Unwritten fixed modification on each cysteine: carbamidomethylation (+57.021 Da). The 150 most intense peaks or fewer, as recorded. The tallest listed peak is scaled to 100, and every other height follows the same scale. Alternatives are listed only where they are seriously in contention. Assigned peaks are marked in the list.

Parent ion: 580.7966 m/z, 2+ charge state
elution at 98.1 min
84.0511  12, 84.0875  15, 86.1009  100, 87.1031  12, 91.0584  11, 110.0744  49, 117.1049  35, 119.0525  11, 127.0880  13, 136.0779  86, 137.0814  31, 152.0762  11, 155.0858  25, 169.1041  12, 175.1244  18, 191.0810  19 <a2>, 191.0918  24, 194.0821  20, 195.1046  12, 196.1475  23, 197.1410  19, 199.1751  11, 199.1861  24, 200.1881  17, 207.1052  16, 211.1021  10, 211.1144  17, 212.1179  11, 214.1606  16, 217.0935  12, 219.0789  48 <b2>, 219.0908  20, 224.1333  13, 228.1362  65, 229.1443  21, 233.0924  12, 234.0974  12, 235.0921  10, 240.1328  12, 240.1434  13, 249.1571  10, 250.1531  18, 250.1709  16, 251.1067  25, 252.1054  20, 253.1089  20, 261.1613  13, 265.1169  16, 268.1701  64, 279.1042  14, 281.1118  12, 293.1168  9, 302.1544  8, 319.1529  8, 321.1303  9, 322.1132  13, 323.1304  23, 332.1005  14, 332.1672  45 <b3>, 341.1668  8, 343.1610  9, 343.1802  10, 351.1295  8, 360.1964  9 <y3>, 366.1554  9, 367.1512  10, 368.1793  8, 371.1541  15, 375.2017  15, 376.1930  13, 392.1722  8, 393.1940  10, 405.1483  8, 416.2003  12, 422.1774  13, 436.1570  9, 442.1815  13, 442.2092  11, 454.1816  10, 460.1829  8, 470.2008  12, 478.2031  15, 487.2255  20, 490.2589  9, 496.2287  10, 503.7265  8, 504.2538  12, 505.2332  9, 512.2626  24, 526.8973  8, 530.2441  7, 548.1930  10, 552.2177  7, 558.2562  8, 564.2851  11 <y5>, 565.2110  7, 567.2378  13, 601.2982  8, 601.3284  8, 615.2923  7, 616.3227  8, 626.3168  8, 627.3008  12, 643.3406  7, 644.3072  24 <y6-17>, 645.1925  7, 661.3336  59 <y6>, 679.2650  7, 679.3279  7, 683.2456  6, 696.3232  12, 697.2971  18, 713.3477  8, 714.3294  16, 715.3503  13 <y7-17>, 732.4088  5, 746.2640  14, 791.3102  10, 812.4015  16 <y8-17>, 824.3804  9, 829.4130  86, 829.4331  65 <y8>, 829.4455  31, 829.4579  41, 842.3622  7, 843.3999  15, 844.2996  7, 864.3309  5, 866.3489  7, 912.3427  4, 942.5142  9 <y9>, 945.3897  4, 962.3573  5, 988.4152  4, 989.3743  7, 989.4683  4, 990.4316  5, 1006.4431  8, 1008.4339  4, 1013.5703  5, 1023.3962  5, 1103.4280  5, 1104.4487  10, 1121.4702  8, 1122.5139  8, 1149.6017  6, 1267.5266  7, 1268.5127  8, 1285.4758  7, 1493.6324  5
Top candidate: M(ox)ALPAPGFNAR, 0.99
Monoisotopic mass: 1159.5808 Da
Mass error: -1.9 ppm
Explained intensity: 13%
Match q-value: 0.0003

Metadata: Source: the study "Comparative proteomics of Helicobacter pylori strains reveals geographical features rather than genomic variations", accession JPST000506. The sample: organism: Helicobacter pylori. The digesting enzyme was trypsin.